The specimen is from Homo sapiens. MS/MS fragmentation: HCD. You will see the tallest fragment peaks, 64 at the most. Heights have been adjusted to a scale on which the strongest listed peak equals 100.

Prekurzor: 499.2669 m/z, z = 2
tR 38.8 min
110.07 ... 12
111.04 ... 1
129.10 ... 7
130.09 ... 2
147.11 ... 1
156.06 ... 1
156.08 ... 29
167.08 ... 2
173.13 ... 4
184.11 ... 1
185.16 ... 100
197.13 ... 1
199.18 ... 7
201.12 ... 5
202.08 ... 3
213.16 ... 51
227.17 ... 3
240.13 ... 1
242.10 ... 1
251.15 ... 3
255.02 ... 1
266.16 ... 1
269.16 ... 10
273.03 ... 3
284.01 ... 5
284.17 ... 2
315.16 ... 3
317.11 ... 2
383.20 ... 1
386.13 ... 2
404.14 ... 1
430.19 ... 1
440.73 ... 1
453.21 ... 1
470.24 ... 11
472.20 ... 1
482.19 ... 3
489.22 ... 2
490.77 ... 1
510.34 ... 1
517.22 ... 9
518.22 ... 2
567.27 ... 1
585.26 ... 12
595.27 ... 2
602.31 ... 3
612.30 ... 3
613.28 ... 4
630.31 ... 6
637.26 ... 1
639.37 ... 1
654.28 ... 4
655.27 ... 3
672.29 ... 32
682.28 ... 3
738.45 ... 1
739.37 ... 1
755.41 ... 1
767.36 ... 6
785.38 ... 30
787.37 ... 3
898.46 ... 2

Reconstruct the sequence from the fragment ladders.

The precursor appears at m/z 499.2669 with charge 2+; its neutral mass is 996.519 Da.

y series, read from the C-terminus, starting from water plus a proton (19.018):
y1 156.08: +137.06 = H
y2 269.16: +113.08 = L/I
y3 383.20: +114.04 = N
y4 470.24: +87.04 = S
y5 585.26: +115.02 = D
y6 672.29: +87.03 = S
y7 785.38: +113.09 = L/I
y8 898.46: +113.08 = L/I
Remaining mass between the last y ion and MH+: 99.07 = V

The matching sequence is VLLSDSNLH, which has a calculated mass of 996.524 Da. The mass differences alone cannot distinguish L from I.

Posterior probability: 99%
Ions assigned: immonium H = 110.07, y1 = 156.08, internal LS-CO = 173.13, a2 = 185.16, internal LL-CO = 199.18, internal LS = 201.12, internal SN = 202.08, b2 = 213.16, internal LL = 227.17, y2-H2O = 251.15, y2 = 269.16, internal SNL = 315.16, internal DSN = 317.11, y3 = 383.20, internal SDSN = 404.14, internal DSNL = 430.19, y8-H2O^2 = 440.73, y4-NH3 = 453.21, y4 = 470.24, y5 = 585.26, y6-H2O = 654.28, y6-NH3 = 655.27, y6 = 672.29, y7-H2O = 767.36, y7 = 785.38, y8 = 898.46